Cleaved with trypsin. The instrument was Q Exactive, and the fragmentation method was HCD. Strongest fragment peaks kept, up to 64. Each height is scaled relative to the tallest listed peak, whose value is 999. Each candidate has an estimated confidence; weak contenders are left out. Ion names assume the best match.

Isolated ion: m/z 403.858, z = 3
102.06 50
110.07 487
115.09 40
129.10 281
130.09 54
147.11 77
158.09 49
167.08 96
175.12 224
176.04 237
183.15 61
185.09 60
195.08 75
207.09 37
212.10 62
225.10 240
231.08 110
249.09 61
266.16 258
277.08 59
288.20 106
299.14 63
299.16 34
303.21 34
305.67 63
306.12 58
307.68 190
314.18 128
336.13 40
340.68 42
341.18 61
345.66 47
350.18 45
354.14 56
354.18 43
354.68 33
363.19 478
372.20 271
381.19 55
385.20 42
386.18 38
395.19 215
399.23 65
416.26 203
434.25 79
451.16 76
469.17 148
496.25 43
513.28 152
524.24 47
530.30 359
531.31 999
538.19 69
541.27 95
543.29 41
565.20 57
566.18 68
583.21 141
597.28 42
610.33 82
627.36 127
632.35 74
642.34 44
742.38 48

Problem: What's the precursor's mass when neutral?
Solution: First m/z − 1.00728, then × 3: 1208.552 Da.

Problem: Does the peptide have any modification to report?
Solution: No.

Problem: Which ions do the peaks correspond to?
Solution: imm. E = 102.06, imm. H = 110.07, y1-NH3 = 158.09, y1 = 175.12, b2-H2O = 207.09, b2 = 225.10, y2 = 288.20, y5-NH3(2+) = 305.67, y5(2+) = 314.18, b3-H2O = 336.13, b3 = 354.14, y3-NH3 = 399.23, y3 = 416.26, b4-H2O = 451.16, b4 = 469.17, y4-NH3 = 513.28, y4 = 530.30, b5-H2O = 565.20, b5-NH3 = 566.18, b5 = 583.21, y5-NH3 = 610.33, y5 = 627.36

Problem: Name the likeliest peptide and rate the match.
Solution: HSEDNPNQIR
Match probability: 99%
Runners-up: none

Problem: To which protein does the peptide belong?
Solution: Dystrophin (DMD, P11532), residues 1315 to 1324.

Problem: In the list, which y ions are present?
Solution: y1, y2, y3, y4 and y5.

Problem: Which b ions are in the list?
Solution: b2, b3, b4 and b5.